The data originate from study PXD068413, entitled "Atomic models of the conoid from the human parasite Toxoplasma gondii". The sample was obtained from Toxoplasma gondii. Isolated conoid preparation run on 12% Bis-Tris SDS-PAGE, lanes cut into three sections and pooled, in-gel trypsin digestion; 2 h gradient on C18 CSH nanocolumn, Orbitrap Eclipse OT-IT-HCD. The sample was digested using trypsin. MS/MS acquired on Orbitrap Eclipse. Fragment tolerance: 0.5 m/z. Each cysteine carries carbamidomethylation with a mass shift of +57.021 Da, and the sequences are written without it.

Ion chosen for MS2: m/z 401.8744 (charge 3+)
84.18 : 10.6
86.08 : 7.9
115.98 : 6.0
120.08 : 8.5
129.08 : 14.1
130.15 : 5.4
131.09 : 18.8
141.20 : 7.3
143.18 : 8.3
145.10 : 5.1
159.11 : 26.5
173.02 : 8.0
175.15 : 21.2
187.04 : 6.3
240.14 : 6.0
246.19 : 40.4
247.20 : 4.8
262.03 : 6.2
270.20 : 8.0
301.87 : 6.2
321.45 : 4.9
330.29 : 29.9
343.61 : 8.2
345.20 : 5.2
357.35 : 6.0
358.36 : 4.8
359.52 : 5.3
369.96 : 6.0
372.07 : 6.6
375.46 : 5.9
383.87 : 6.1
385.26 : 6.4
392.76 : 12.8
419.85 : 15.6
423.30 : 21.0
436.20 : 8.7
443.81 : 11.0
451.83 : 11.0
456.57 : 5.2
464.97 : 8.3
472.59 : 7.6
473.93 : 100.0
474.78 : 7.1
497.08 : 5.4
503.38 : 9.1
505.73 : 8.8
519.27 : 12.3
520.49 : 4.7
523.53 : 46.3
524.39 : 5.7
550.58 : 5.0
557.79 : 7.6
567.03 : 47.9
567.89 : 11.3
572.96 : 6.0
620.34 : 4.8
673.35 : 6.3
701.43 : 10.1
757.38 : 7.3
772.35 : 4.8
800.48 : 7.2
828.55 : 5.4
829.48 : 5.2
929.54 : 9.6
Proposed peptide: RTSEAGQGEIR - fairly high
Modified residues: none
Elemental formula: C47H82N18O19
Matched intensity: 18%
Backbone bonds with an ion: 2 of 10
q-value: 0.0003
Taxon: Toxoplasma gondii
Neutral mass: 1202.601 Da
Explained peaks: 173.02 -> b3++ | 330.29 -> y6++ | 473.93 -> y4 or b4